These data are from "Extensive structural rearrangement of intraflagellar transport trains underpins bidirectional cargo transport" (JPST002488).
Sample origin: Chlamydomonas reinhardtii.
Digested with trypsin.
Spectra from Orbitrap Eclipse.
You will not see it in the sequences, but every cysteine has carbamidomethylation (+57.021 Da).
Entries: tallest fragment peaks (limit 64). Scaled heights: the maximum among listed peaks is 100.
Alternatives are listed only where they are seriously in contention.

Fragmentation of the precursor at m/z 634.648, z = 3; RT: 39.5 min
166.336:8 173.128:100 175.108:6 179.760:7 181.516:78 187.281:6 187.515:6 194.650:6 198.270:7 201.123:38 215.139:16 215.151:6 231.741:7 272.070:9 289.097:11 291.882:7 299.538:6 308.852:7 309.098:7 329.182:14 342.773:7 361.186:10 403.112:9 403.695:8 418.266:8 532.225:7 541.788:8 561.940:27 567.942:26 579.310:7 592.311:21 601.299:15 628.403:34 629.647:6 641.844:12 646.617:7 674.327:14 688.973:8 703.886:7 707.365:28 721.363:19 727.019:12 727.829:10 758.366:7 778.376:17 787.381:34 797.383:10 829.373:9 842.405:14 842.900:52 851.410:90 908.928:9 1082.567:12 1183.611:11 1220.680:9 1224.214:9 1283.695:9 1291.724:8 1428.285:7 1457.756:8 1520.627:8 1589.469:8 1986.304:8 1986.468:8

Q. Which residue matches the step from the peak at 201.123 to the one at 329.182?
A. With a residue mass of 128.059, glutamine (Q) matches the gap of 128.059.

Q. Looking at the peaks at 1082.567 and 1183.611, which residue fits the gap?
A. gap=101.044; residue=threonine (T); residue mass=101.048

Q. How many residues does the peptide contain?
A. Residues: 17.

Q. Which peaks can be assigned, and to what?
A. 418.266 y4; 628.403 y6; 1082.567 y10; 541.788 y10²⁺; 1183.611 y11; 592.311 y11²⁺; 641.844 y12²⁺; 707.365 y13²⁺; 787.381 y14²⁺; 851.410 y15²⁺; 567.942 y15³⁺; 201.123 b2; 329.182 b3; 778.376 y14-H2O²⁺; 842.405 y15-H2O²⁺; 842.900 y15-NH3²⁺; 173.128 a2; 289.097 int. QC

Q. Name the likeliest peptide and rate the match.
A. TVQCMVTGEHMPIASIK
Posterior probability: 99%